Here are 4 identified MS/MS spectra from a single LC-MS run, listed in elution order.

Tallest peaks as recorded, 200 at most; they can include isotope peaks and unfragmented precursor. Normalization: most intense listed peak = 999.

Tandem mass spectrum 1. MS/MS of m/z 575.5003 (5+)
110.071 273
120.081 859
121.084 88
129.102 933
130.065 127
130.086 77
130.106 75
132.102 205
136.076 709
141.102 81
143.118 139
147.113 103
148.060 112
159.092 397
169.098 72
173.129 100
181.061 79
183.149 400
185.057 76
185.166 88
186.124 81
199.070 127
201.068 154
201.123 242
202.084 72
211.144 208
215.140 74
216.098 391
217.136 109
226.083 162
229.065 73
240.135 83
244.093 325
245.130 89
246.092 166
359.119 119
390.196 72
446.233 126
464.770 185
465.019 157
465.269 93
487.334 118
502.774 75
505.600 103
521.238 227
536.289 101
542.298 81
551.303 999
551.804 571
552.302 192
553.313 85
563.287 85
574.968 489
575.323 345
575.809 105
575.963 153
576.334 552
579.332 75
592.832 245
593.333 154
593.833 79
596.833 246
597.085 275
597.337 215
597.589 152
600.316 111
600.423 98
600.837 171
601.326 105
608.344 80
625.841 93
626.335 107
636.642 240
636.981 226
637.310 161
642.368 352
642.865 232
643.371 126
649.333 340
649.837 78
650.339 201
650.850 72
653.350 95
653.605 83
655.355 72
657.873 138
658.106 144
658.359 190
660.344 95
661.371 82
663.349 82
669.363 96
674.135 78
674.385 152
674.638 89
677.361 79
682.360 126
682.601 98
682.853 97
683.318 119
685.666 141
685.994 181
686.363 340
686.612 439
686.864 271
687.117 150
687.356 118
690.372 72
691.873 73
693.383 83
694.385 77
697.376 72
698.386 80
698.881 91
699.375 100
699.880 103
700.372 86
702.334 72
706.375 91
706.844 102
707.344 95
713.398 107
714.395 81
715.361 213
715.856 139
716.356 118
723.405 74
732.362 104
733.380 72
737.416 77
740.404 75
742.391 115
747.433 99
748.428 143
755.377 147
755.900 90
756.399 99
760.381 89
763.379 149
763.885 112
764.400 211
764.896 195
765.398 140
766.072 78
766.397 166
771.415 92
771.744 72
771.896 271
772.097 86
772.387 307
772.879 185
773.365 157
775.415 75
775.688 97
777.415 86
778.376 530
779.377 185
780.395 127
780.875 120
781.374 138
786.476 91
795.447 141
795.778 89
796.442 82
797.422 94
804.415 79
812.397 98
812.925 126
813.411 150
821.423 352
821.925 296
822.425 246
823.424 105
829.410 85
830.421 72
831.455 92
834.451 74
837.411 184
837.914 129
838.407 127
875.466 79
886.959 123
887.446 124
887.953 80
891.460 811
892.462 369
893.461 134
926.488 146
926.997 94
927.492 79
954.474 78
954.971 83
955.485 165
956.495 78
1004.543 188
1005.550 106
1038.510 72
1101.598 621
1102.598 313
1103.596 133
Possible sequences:
* MNEDPAKRPKFDMIVPILEKMQDK (confidence 99%)
Bond coverage: 12 of 23
From protein: Scaffold protein ILK (ILK, Q13418)
Organism: Homo sapiens
Measured neutral mass: 2872.465 Da
What each peak is:
120.081 imm. F
121.084 imm. F isotope
129.102 y1-H2O
130.086 y1-NH3
130.106 y1-H2O isotope
147.113 y1
229.065 b2-NH3
246.092 b2
359.119 int. NED
390.196 y3
446.233 y7 2+
502.774 y8 2+
521.238 y4
542.298 y9-H2O 2+
551.303 y9 2+
551.804 y9 2+ isotope
552.302 y9 2+ 2nd isotope
600.837 y10 2+
649.333 y5
650.339 y5 isotope
699.375 b18 3+
706.844 b12-NH3 2+
707.344 b12-NH3 2+ isotope
742.391 b19 3+
771.415 y13-H2O 2+
771.896 y13-NH3 2+
778.376 y6
779.377 y6 isotope
780.875 b13 2+
781.374 b13 2+ isotope
795.447 y20 3+
795.778 y20 3+ isotope
837.411 b14 2+
837.914 b14 2+ isotope
886.959 b15 2+
891.460 y7
892.462 y7 isotope
893.461 y7 2nd isotope
1004.543 y8
1005.550 y8 isotope
1101.598 y9
1102.598 y9 isotope
1103.596 y9 2nd isotope

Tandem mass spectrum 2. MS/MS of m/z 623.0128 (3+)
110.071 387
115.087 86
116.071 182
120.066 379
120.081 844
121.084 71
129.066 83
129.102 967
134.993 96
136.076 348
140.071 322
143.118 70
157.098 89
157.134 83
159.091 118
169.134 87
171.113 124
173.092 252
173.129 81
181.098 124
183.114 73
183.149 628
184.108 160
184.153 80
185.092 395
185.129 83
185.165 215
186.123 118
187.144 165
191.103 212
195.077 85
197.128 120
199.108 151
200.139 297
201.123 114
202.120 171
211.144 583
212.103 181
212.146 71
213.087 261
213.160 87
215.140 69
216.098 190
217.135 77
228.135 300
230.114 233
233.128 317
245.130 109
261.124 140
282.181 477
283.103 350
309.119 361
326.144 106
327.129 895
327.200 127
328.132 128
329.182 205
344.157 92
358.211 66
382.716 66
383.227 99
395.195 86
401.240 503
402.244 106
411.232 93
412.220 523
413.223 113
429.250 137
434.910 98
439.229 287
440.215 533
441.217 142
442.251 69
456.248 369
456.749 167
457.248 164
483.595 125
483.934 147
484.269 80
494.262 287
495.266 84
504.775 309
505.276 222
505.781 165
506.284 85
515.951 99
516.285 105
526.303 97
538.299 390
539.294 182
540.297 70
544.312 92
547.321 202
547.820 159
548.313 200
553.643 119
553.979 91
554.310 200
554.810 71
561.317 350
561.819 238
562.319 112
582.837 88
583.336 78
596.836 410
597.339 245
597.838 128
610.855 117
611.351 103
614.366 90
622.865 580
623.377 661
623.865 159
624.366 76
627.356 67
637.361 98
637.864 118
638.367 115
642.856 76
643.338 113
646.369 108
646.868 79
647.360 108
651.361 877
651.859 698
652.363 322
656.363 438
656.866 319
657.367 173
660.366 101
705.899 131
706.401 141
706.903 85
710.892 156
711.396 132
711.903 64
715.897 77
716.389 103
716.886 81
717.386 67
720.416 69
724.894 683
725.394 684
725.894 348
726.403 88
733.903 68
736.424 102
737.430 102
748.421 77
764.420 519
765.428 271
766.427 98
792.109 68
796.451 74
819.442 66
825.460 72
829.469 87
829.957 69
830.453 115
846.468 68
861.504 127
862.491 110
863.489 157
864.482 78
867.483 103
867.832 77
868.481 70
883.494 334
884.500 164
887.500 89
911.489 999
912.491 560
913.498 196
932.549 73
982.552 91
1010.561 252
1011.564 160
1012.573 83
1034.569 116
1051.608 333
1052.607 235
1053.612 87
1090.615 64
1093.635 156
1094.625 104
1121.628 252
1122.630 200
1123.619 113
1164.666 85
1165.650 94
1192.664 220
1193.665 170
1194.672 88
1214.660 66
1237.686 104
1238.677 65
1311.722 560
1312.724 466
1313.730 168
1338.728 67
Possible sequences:
* QTNLVPYPRIHFPLAT (confidence 99%)
Bond coverage: 10 of 15
Measured neutral mass: 1866.017 Da
What each peak is:
110.071 imm. H
120.066 y1
120.081 imm. F
121.084 imm. F isotope
136.076 imm. Y
157.134 int. LA-CO
169.134 int. VP-CO
173.092 y2-H2O
183.149 int. PL-CO
184.153 int. PL-CO isotope
185.129 int. LA
185.165 int. LV-CO
191.103 y2
197.128 int. VP
200.139 int. NL-CO
202.120 a2
211.144 int. PL
212.103 b2-H2O
212.146 int. PL isotope
213.087 b2-NH3
213.160 int. LV
216.098 int. TN
217.135 int. FP-CO
228.135 int. NL
230.114 b2
233.128 int. PY-CO
245.130 int. FP
261.124 int. PY
282.181 int. PLA
326.144 b3-H2O
327.129 b3-NH3
327.200 int. NLV
328.132 b3-NH3 isotope
329.182 int. TNL
344.157 b3
358.211 int. FPL
383.227 y4-H2O
401.240 y4
402.244 y4 isotope
429.250 int. FPLA
439.229 b4-H2O
440.215 b4-NH3
441.217 b4-NH3 isotope
457.248 int. VPYP
526.303 y9 2+
538.299 b5-H2O
548.313 y5
647.360 y11-H2O 2+
651.361 b11-H2O 2+
651.859 b11-H2O 2+ isotope
652.363 b11-H2O 2+ 2nd isotope
656.363 y11 2+
656.866 y11 2+ isotope
657.367 y11 2+ 2nd isotope
660.366 b11 2+
705.899 y12 2+
706.401 y12 2+ isotope
706.903 y12 2+ 2nd isotope
724.894 b12-H2O 2+
725.394 b12-H2O 2+ isotope
725.894 b12-H2O 2+ 2nd isotope
733.903 b12 2+
748.421 int. PRIHFP
764.420 int. PYPRIH
765.428 int. PYPRIH isotope
766.427 int. PYPRIH 2nd isotope
829.957 b14-H2O 2+
830.453 b14-NH3 2+
1051.608 y9
1052.607 y9 isotope
1053.612 y9 2nd isotope
1214.660 y10
1311.722 y11
1312.724 y11 isotope
1313.730 y11 2nd isotope

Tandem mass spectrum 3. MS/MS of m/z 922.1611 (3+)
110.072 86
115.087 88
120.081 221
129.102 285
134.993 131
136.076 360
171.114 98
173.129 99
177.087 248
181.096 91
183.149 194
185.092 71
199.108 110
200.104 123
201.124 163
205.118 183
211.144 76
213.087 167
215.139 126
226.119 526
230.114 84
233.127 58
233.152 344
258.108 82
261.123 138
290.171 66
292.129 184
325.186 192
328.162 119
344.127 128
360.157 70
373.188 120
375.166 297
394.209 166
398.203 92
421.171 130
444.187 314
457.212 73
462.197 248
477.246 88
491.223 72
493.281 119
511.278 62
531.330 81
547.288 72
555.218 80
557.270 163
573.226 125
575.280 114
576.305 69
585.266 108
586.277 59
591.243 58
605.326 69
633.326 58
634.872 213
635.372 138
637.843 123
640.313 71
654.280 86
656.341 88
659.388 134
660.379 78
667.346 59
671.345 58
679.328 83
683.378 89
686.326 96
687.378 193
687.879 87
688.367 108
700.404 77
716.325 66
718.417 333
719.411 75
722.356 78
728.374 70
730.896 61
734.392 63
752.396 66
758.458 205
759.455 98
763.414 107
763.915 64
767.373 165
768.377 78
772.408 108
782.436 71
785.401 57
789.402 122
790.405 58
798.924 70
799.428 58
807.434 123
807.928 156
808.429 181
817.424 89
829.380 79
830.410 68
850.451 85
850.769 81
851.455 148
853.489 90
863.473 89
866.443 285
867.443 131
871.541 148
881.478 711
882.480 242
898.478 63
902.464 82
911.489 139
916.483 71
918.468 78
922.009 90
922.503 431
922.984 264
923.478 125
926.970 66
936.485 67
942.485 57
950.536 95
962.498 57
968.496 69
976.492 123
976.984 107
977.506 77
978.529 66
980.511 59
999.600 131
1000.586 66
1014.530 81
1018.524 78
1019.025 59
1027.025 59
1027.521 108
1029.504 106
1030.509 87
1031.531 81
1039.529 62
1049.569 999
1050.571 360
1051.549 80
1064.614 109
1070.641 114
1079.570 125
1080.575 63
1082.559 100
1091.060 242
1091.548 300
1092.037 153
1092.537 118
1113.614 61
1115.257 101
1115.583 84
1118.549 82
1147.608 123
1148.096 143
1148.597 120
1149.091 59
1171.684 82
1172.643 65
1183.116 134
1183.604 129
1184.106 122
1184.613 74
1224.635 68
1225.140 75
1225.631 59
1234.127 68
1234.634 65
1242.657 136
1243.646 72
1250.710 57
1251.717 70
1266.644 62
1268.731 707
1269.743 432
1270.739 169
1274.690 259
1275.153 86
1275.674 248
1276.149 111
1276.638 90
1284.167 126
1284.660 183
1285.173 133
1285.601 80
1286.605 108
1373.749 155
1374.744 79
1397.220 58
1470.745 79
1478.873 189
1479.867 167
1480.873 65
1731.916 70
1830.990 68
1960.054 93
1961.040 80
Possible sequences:
* AQQYYLVYQEPIPTAQLVQRVASV (confidence 99%)
Bond coverage: 18 of 23
From protein: Proteasome subunit alpha type-2 (PSMA2, P25787)
Organism: Homo sapiens
Measured neutral mass: 2763.461 Da
What each peak is:
136.076 imm. Y
200.104 b2
205.118 y2
328.162 b3
398.203 int. PTAQ
421.171 int. YQE
491.223 b4
531.330 y5
634.872 y12 2+
635.372 y12 2+ isotope
654.280 b5
659.388 y6
758.458 y7
759.455 y7 isotope
767.373 b6
768.377 b6 isotope
866.443 b7
867.443 b7 isotope
871.541 y8
898.478 y23 3+
916.483 prec-NH3 3+
999.600 y9
1029.504 b8
1030.509 b8 isotope
1070.641 y10
1171.684 y11
1250.710 y12-H2O
1251.717 y12-NH3
1268.731 y12
1269.743 y12 isotope
1270.739 y12 2nd isotope
1274.690 y22-NH3 2+
1286.605 b10
1478.873 y14
1479.867 y14 isotope
1480.873 y14 2nd isotope

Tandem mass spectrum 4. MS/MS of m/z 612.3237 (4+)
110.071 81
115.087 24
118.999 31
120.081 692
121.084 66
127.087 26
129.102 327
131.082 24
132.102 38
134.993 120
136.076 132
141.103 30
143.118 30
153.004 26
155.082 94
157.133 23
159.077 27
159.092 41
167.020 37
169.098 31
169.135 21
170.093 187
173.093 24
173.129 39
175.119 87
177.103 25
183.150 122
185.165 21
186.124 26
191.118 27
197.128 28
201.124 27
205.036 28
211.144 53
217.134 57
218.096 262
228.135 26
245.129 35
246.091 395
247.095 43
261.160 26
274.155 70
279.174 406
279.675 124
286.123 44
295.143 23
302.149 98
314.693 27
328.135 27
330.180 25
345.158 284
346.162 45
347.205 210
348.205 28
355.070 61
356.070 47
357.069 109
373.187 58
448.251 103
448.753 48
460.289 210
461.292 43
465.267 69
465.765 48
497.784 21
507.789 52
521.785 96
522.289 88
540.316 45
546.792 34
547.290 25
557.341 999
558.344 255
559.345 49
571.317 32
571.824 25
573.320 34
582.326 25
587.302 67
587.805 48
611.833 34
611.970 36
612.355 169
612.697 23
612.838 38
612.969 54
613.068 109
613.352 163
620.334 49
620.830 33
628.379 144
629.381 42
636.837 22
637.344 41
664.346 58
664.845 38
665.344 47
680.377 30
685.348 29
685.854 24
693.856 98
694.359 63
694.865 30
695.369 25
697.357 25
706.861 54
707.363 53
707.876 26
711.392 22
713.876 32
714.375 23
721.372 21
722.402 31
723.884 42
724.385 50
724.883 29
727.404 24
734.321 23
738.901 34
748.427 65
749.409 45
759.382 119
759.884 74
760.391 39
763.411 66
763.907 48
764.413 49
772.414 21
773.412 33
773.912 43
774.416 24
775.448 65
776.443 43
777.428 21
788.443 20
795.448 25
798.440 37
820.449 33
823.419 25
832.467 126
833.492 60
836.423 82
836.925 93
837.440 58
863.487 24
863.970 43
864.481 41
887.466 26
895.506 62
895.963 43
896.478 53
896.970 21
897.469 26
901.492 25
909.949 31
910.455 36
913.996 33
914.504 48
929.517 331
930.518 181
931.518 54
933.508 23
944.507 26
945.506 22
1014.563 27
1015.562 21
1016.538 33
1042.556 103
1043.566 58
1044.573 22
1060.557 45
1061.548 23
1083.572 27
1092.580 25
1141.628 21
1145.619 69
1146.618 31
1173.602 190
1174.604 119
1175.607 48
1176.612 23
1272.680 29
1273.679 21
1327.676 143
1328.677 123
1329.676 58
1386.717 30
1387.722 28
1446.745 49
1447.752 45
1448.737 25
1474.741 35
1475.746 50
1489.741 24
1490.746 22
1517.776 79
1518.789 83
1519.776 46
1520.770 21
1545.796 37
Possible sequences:
* NMVPFPRLHFFMPGFAPLTAR (confidence 99%)
Bond coverage: 13 of 20
From protein: Tubulin beta-3 chain (TUBB3, Q13509)
Organism: Homo sapiens
Measured neutral mass: 2445.266 Da
What each peak is:
110.071 imm. H
120.081 imm. F
121.084 imm. F isotope
127.087 int. PG-CO
141.103 int. AP-CO
155.082 int. PG
169.098 int. AP
169.135 int. VP-CO
173.093 int. TA
175.119 y1
183.150 int. PL-CO
197.128 int. VP
211.144 int. PL
217.134 int. PF-CO
218.096 a2
245.129 int. PF
246.091 b2
247.095 b2 isotope
279.174 y5 2+
279.675 y5 2+ isotope
286.123 int. MPG
295.143 int. FF
302.149 int. PGF
314.693 y6 2+
328.135 b3-NH3
330.180 y3-NH3
345.158 b3
346.162 b3 isotope
347.205 y3
348.205 y3 isotope
373.187 int. PGFA
460.289 y4
461.292 y4 isotope
465.267 y9 2+
465.765 y9 2+ isotope
521.785 y10-H2O 2+
522.289 y10-H2O 2+ isotope
540.316 y5-NH3
546.792 b9 2+
547.290 b9 2+ isotope
557.341 y5
558.344 y5 isotope
559.345 y5 2nd isotope
620.334 b10 2+
620.830 b10 2+ isotope
628.379 y6
629.381 y6 isotope
685.348 b11-NH3 2+
685.854 b11-NH3 2+ isotope
693.856 b11 2+
694.359 b11 2+ isotope
694.865 b11 2+ 2nd isotope
695.369 b11 2+ 3rd isotope
748.427 int. PFPRLH
759.382 b12 2+
759.884 b12 2+ isotope
760.391 b12 2+ 2nd isotope
775.448 y7
798.440 int. PRLHFF
832.467 y8
836.423 b14 2+
836.925 b14 2+ isotope
909.949 b15 2+
910.455 b15 2+ isotope
929.517 y9
930.518 y9 isotope
931.518 y9 2nd isotope
1042.556 y10-H2O
1043.566 y10-H2O isotope
1044.573 y10-H2O 2nd isotope
1060.557 y10
1092.580 b9
1386.717 b11
1387.722 b11 isotope
1474.741 y13-NH3
1475.746 y13-NH3 isotope

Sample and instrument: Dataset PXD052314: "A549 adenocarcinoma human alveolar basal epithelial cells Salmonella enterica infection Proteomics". The study covers Escherichia coli and Homo sapiens. Sample details: strain: A549; material: cells. Enzyme field: none; sample not digested. Acquisition: HCD on Orbitrap Exploris 480.